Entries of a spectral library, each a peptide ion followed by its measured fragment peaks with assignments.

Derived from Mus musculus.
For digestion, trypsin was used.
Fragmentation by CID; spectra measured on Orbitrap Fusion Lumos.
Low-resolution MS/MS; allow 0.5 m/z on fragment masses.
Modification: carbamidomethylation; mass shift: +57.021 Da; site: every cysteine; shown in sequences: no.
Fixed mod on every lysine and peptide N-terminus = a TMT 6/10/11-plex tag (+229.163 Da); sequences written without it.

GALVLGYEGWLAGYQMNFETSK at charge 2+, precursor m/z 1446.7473
471.4; 383 b3
570.5; 704 b4
683.6; 486 b5
740.5; 385 b6
903.6; 438 b7
954.6; 343 y6
1032.7; 942 b8
1033.6; 366 b8 isotope
1085.6; 442 y7
1089.7; 403 b9
1213.8; 548 y8
1214.7; 235 y8 isotope
1247.8; 445 a10
1249.0; 256
1275.8; 859 b10
1276.8; 281 b10 isotope
1368.8; 258
1376.8; 308 y9
1388.9; 1000 b11
1389.3; 338
1390.0; 639
1405.7; 242
1407.9; 284
1414.4; 236
1415.8; 394 y10-H2O
1425.0; 240
1433.8; 610 y10
1460.0; 644 b12
1504.8; 988 y11
1505.6; 252
1505.9; 327
1548.7; 332
1618.0; 695 y12
1618.9; 569 y12 isotope
1680.1; 366 b14
1681.1; 265 b14 isotope
1808.0; 277 b15
1861.0; 868 y14
1862.0; 614 y14 isotope
1990.1; 414 y15
Confidence: confident, 99%